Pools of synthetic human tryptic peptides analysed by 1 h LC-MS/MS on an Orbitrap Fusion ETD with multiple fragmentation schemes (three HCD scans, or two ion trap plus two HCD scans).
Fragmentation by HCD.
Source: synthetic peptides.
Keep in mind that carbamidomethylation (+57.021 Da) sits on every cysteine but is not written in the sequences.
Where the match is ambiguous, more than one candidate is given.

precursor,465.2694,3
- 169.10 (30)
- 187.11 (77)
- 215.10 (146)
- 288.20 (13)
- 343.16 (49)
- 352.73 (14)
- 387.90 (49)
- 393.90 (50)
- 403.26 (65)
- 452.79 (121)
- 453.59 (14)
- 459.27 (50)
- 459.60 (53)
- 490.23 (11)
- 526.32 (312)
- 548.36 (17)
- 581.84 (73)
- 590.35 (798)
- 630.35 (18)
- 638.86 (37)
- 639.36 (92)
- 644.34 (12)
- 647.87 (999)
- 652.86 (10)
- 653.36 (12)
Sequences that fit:
- VDQFVTRFLLR, probability 0.99
Modified residues: none; Share of listed intensity explained: 95%; Precursor neutral mass: 1392.786 Da; Residues the ladder does not order: F8-L9, L10-R11
Marked peaks:
* 187.11 = a2
* 215.10 = b2
* 288.20 = y2
* 343.16 = b3
* 352.73 = y5 2+
* 393.90 = y9 3+
* 403.26 = y6 2+
* 452.79 = y7 2+
* 459.27 = precursor-H2O 3+
* 459.60 = precursor-NH3 3+
* 490.23 = b4
* 526.32 = y8 2+
* 548.36 = y4
* 581.84 = y9-NH3 2+
* 590.35 = y9 2+
* 638.86 = y10-H2O 2+
* 639.36 = y10-NH3 2+
* 647.87 = y10 2+